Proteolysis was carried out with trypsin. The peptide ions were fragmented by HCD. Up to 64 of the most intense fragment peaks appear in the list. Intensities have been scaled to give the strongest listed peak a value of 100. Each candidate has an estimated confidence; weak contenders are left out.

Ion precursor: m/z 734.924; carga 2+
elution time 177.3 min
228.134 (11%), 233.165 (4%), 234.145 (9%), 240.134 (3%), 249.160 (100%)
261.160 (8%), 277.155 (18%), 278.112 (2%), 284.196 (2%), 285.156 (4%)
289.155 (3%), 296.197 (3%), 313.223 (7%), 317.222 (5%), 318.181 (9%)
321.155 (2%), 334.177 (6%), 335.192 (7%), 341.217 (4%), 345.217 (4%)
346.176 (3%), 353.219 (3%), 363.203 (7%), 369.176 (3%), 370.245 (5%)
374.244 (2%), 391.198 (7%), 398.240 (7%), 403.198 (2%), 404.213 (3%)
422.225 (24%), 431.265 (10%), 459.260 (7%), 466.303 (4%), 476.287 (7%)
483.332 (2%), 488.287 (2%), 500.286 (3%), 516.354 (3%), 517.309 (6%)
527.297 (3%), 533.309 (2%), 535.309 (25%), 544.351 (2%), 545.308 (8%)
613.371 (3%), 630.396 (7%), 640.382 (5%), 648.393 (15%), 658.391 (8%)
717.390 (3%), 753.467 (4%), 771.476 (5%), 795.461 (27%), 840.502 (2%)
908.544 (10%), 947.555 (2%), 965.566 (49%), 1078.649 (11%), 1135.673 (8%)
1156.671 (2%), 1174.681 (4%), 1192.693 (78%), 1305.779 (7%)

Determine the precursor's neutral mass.
Mass (neutral) 1467.833 Da, computed as (m/z − 1.00728) × 2.

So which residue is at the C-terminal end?
Lysine, i.e. K.

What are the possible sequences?
- YLGGLGLFILSTSK: 99%

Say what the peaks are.
249.16 [a2], 1192.69 [y12], 965.57 [y9], 795.46 [y7], 535.31 [y5], 422.23 [y4], 277.16 [b2], 648.39 [y6], 228.13 [int. LGG], 1078.65 [y10], 431.27 [int. LGLF], 908.54 [y8], 318.18 [int. GLF], 234.15 [y2], 261.16 [int. LF], 1135.67 [y11], 1305.78 [y13], 391.20 [b4], 335.19 [y3], 363.20 [a4], 334.18 [b3], 285.16 [int. GGLG], 1174.68 [y12-18], 233.17 [int. LF-28], 341.22 [int. LGGL], 404.21 [y4-18], 374.24 [int. LFI], 947.56 [y9-18], 284.20 [int. LGL]

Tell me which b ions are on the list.
b2, b3 and b4.

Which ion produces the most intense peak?
The annotation at m/z 249.160 is a2, which stands for the first 2 residues (YL), charge 1+, minus CO.